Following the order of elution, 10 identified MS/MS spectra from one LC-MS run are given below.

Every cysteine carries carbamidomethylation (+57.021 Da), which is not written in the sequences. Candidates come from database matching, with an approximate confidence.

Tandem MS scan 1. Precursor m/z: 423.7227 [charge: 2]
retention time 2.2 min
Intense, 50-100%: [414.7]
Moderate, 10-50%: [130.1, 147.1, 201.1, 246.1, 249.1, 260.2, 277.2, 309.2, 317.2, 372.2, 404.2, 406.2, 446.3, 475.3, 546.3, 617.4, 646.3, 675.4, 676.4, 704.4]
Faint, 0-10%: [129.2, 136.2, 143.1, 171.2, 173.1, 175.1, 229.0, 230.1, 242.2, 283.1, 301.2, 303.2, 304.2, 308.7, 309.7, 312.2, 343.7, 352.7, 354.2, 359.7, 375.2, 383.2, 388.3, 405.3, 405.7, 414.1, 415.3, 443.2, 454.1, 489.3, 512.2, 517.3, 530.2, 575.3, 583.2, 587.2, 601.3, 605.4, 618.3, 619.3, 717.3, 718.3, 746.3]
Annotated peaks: 175.1 (y1), 246.1 (y2), 317.2 (y3), 404.2 (y4), 475.3 (y5), 546.3 (y6), 617.4 (y7), 309.2 (y7++), 704.4 (y8), 352.7 (y8++), 388.3 (y9++), 143.1 (b2), 230.1 (b3), 301.2 (b4), 372.2 (b5), 443.2 (b6), 530.2 (b7), 601.3 (b8), 283.1 (b4-H2O), 354.2 (b5-H2O), 512.2 (b7-H2O), 583.2 (b8-H2O), 414.7 (prec-H2O++), 618.3 (y7 iso1)
Call: AASAAASAAR
Chance of being right: 0.99
Formula: C33H59N13O13
Error: -5.5 ppm
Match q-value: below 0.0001

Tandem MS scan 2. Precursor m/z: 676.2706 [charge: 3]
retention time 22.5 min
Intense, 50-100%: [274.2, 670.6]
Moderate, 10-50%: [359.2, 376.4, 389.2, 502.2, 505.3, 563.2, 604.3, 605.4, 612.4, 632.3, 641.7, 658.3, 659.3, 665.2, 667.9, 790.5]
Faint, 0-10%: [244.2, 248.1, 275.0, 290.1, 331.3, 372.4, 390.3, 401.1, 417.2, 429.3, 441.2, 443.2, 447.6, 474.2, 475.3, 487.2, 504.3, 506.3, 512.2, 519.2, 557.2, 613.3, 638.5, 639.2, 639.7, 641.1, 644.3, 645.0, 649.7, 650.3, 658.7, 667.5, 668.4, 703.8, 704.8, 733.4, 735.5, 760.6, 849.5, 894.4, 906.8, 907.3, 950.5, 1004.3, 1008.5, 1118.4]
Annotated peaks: 248.1 (y2), 376.4 (y4), 505.3 (y5), 604.3 (y6), 733.4 (y7), 504.3 (y9++), 331.3 (b3), 359.2 (y4-NH3), 474.2 (b4-NH3), 670.6 (prec-H2O+++), 506.3 (y5 iso1)
Call: QSDCEREDNCEVEGATK
Chance of being right: 0.99
Formula: C76H123N25O36S2
Error: -5.1 ppm
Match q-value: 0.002

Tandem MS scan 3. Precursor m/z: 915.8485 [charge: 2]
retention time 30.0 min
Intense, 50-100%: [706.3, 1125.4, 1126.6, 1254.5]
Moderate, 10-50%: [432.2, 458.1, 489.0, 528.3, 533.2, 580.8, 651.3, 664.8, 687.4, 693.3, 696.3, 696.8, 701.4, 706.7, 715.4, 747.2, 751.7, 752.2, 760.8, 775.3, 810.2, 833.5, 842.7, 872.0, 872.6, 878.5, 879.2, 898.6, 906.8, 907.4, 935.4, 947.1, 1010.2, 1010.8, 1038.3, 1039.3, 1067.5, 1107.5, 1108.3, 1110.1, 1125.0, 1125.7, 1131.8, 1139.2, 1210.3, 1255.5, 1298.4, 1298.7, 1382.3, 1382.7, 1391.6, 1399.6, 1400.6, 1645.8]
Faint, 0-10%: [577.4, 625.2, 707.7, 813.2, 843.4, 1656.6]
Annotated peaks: 432.2 (y3), 533.2 (y4), 693.3 (y5), 878.5 (y7), 1038.3 (y8), 1125.4 (y9), 1254.5 (y10), 1391.6 (y11), 696.3 (y11++), 760.8 (y12++), 842.7 (y13++), 577.4 (b4), 706.3 (b5), 1010.2 (b8), 1298.4 (b10), 1399.6 (b11), 1656.6 (b13), 1107.5 (y9-H2O), 1108.3 (y9-NH3), 775.3 (b6-H2O), 935.4 (b7-H2O), 906.8 (prec-H2O++), 1039.3 (y8 iso1), 1255.5 (y10 iso1), 1400.6 (b11 iso1)
Call: FYEHESCGQCTPCR
Chance of being right: 0.99
Formula: C74H107N23O26S3
Error: -5.2 ppm
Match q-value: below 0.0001

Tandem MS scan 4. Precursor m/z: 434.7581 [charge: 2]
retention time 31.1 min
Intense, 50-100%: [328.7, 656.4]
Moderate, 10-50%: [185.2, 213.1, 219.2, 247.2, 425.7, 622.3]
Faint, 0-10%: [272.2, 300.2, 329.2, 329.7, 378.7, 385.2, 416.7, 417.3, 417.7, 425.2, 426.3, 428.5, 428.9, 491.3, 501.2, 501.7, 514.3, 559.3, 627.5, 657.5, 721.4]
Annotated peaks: 656.4 (y6), 328.7 (y6++), 213.1 (b2), 185.2 (a2), 425.7 (prec-H2O++), 657.5 (y6 iso1)
Call: VLPPVSEK
Chance of being right: 0.90
Formula: C40H69N9O12
Error: -5.7 ppm
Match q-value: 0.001

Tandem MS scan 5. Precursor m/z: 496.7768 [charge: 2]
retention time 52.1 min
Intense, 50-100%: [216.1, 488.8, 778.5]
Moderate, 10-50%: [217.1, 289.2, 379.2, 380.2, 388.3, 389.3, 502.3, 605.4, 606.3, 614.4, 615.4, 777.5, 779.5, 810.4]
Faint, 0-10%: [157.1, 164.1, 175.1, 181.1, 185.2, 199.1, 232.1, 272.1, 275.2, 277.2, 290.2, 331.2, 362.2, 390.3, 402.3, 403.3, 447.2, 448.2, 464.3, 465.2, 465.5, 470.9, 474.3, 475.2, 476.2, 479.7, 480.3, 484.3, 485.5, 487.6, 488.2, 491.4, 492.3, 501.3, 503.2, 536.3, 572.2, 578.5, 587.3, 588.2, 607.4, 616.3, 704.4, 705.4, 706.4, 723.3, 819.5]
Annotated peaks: 175.1 (y1), 289.2 (y2), 388.3 (y3), 501.3 (y4), 614.4 (y5), 777.5 (y6), 216.1 (b2), 379.2 (b3), 605.4 (b5), 704.4 (b6), 157.1 (y1-H2O), 484.3 (y4-NH3), 199.1 (b2-NH3), 362.2 (b3-NH3), 474.3 (b4-H2O), 475.2 (b4-NH3), 587.3 (b5-H2O), 588.2 (b5-NH3), 464.3 (a4)
Call: SQYLIVNR
Chance of being right: 0.99
Formula: C44H73N13O13
Error: -6.1 ppm
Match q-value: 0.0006

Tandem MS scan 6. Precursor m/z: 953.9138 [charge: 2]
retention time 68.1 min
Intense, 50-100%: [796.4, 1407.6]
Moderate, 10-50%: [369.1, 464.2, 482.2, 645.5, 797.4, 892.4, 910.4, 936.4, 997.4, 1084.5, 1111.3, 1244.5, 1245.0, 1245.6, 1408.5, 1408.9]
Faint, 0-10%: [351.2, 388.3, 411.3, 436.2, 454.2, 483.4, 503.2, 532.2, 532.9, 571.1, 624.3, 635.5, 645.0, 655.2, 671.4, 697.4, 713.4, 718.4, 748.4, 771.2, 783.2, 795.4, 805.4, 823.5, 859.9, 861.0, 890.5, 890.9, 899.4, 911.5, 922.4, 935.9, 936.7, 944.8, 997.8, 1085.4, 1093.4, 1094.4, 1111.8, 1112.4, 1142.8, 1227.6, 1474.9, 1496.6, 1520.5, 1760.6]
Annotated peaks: 411.3 (y3), 571.1 (y4), 796.4 (y6), 1084.5 (y9), 1244.5 (y10), 1407.6 (y11), 823.5 (b7), 1111.3 (b10), 1496.6 (b13), 1227.6 (y10-NH3), 369.1 (b4-H2O), 482.2 (b5-H2O), 645.5 (b6-H2O), 805.4 (b7-H2O), 1093.4 (b10-H2O), 635.5 (a6), 892.4 (y7-H2O or b8-H2O), 910.4 (y7 or b8), 997.4 (y8 or b9), 944.8 (prec-H2O++), 797.4 (y6 iso1), 1085.4 (y9 iso1), 1408.5 (y11 iso1)
Call: EGISIYCSSNPQCTYK
Chance of being right: 0.99
Formula: C80H123N21O29S2
Error: -5.6 ppm
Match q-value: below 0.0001

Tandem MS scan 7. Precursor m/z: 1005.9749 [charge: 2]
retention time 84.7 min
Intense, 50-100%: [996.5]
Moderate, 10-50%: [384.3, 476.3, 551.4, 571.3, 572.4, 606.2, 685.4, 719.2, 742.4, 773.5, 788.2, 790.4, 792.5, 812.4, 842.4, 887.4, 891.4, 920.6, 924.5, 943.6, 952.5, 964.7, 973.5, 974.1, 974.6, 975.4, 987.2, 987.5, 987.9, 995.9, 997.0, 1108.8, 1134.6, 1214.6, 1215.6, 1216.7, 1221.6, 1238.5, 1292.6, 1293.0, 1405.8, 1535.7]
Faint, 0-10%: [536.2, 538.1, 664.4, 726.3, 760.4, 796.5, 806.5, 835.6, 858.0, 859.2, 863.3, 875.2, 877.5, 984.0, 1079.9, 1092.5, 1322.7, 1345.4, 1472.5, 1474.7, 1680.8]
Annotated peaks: 476.3 (y4), 773.5 (y7), 887.4 (y8), 974.6 (y9), 1134.6 (y10), 1221.6 (y11), 1292.6 (y12), 1405.8 (y13), 606.2 (b5), 790.4 (b7), 877.5 (b8), 1238.5 (b11), 1535.7 (b14), 571.3 (y5-H2O), 572.4 (y5-NH3), 996.5 (prec-H2O++)
Call: M(ox)ESEILASCSNPSIMVVK
Chance of being right: 0.90
Formula: C83H143N21O30S3
Error: -5.9 ppm
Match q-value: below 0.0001

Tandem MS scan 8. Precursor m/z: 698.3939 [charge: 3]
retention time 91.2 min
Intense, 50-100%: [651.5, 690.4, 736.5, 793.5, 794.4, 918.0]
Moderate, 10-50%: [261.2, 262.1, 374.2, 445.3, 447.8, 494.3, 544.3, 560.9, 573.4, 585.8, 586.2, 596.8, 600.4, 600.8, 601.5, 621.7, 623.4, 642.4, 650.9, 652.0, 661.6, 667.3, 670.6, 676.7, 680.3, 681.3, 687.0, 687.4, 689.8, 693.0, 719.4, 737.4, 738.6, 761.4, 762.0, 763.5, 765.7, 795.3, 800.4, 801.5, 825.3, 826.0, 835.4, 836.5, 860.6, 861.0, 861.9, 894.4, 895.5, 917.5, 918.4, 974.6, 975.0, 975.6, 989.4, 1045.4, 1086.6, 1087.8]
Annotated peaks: 261.2 (y2), 374.2 (y3), 445.3 (y4), 573.4 (y5), 736.5 (y6), 793.5 (y7), 894.4 (y8), 447.8 (y8++), 560.9 (y10++), 763.5 (b7), 1086.6 (b10), 600.8 (b11++), 650.9 (b12++), 825.3 (b15++), 719.4 (y6-NH3), 670.6 (b13-H2O++), 860.6 (b16++ or b8), 737.4 (y6 iso1)
Call: VIQHVDAPIILTGYQALNK
Chance of being right: 0.99
Formula: C96H157N25O27
Error: -3.9 ppm
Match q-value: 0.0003

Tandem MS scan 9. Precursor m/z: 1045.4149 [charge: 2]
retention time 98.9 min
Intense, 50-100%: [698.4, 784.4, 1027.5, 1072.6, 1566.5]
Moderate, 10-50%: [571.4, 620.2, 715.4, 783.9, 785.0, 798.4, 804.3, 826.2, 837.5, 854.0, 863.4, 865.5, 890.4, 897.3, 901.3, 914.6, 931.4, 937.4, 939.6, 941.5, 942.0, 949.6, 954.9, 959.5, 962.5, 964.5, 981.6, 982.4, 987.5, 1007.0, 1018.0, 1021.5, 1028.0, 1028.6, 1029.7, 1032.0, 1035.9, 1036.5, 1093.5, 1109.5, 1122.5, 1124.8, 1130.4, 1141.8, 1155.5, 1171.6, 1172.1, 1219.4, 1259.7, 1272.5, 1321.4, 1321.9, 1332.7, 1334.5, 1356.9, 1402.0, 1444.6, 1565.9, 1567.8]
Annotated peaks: 826.2 (y6), 941.5 (y7), 1072.6 (y8), 1171.6 (y9), 1272.5 (y10), 1444.6 (y12), 901.3 (b10-H2O), 1036.5 (prec-H2O++)
Call: SAGEVDSGDTVMDFMDEER
Chance of being right: 0.90
Formula: C83H128N22O37S2
Error: -4.8 ppm
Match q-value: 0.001

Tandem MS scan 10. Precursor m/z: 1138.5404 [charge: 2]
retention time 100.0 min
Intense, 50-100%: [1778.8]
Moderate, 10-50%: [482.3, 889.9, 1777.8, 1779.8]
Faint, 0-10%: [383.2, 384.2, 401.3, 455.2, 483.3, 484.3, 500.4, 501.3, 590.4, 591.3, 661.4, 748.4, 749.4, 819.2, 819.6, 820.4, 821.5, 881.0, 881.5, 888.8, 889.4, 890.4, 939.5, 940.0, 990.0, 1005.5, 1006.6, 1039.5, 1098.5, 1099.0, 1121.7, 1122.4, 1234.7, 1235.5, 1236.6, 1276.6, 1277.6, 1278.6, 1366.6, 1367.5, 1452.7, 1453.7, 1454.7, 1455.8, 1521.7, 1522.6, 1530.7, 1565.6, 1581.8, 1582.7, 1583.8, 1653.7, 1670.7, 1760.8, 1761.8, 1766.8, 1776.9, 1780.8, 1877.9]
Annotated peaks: 590.4 (y6), 661.4 (y7), 748.4 (y8), 819.6 (y9), 1005.5 (y10), 1234.7 (y12), 1452.7 (y14), 1776.9 (y17), 401.3 (b4), 500.4 (b5), 383.2 (b4-H2O), 482.3 (b5-H2O), 384.2 (b4-H2O iso1)
Call: AEVTVPVQSMNDWASAGSDLAK
Chance of being right: 0.90
Formula: C97H154N26O35S
Error: -5.6 ppm
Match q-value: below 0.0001

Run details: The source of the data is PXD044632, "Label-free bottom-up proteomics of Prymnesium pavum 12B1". Organism of origin: Prymnesium parvum. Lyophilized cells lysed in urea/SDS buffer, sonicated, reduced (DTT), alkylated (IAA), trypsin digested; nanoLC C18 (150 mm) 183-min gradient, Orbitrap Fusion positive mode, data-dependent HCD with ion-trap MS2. Sample details: strain: 12B1; material: lyophilized cell pellet; extract: tryptic peptides (urea/SDS lysate). The peptides come from proteins digested with trypsin. Data were collected with CID fragmentation on Orbitrap Fusion. Fragments were measured at unit resolution, so match them within 0.5 m/z.